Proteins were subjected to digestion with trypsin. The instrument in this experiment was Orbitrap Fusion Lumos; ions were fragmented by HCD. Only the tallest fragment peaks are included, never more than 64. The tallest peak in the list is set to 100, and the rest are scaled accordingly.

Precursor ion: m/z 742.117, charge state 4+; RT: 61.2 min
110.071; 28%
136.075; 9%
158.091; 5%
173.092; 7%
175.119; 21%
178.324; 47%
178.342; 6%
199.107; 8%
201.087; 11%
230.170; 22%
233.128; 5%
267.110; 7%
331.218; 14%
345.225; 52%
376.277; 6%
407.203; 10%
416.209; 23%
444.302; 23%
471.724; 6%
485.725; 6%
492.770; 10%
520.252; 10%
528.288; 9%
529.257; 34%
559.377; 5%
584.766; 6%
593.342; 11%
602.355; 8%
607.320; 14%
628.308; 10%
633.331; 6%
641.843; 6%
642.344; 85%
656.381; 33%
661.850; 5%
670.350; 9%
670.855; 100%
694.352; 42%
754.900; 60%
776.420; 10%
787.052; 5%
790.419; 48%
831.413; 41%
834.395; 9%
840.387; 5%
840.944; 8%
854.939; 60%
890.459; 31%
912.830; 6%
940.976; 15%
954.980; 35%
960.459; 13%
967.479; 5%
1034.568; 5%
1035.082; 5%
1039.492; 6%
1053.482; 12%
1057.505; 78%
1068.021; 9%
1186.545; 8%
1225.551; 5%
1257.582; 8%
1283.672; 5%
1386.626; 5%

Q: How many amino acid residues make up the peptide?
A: Number of residues: 26.

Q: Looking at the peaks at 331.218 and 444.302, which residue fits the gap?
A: Here the gap is 113.084, a match for leucine or isoleucine (L/I) with its residue mass of 113.084.

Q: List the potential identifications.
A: (tmt)-TLPN(deam)GRDALDGPAAEAEPEHSFDGLR
Estimated probability: 98%

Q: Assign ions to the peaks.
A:
Imm-H: 110.071
y(1)-17: 158.091
internal AE-28: 173.092
y(1): 175.119
internal AE: 201.087
cleaved tag: 230.170
internal EH: 267.110
b(1): 331.218
y(3): 345.225
y(7)-18^2+: 407.203
y(7)^2+: 416.209
b(2): 444.302
y(8)-18^2+: 471.724
b(7)^2+: 492.770
y(9)-18^2+: 520.252
b(8)^2+: 528.288
y(9)^2+: 529.257
y(5): 607.320
b(10)^2+: 642.344
b(4): 656.381
b(11)-18^2+: 661.850
b(11)^2+: 670.855
y(6): 694.352
b(13)^2+: 754.900
b(21)^3+: 787.052
b(14)^2+: 790.419
y(7): 831.413
b(15)^2+: 854.939
b(16)^2+: 890.459
b(17)^2+: 954.980
y(8): 960.459
y(9)-18: 1039.492
y(9): 1057.505
b(19)^2+: 1068.021
y(10): 1186.545
y(11): 1257.582
b(10): 1283.672
y(12): 1386.626

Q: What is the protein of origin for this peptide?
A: Plectin (PLEC, Q15149), residues 2762 to 2787.

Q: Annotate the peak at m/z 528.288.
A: m/z 528.288: b(8)^2+, the first 8 residues (TLPNGRDA), charge 2+.